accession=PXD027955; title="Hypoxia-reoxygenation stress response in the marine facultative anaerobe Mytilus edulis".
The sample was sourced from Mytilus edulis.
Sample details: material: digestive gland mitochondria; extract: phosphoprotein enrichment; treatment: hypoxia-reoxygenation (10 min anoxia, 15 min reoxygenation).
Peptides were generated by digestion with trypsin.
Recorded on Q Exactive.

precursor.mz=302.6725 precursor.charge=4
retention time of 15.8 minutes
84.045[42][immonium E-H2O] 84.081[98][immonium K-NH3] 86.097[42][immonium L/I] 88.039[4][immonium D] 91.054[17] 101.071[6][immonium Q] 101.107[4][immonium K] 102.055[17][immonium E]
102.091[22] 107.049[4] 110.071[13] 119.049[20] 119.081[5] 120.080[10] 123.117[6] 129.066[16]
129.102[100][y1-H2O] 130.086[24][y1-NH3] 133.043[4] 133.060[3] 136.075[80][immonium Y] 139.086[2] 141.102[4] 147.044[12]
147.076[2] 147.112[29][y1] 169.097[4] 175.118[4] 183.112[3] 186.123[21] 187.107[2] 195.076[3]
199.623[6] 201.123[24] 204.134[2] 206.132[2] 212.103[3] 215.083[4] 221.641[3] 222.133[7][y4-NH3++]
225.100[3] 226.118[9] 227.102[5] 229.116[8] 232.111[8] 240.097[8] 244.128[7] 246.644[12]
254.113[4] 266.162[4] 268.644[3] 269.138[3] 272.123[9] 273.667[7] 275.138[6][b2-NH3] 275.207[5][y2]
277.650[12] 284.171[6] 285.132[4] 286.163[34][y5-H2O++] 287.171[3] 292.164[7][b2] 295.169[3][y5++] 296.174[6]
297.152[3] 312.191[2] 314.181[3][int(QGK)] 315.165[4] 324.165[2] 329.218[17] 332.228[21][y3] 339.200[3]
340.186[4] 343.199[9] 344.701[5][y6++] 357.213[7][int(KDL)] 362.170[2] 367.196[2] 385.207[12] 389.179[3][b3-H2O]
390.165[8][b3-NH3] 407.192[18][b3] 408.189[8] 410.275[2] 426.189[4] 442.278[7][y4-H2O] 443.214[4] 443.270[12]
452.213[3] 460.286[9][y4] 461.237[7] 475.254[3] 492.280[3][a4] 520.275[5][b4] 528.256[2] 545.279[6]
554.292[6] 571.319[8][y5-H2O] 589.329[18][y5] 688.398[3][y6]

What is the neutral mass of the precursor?
It is 1206.661 Da, since (m/z − 1.00728) × 4 gives that value.

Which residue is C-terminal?
Lysine (K).

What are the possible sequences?
YKDLVEQGKK
Confidence: 99%
Other possibilities: none in contention

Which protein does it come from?
MICOS complex subunit MIC60 (MEDL_49631, A0A8S3TUH2), residues 319 to 328.

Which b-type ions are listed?
b2, b3 and b4.

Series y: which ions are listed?
y1, y2, y3, y4, y5 and y6.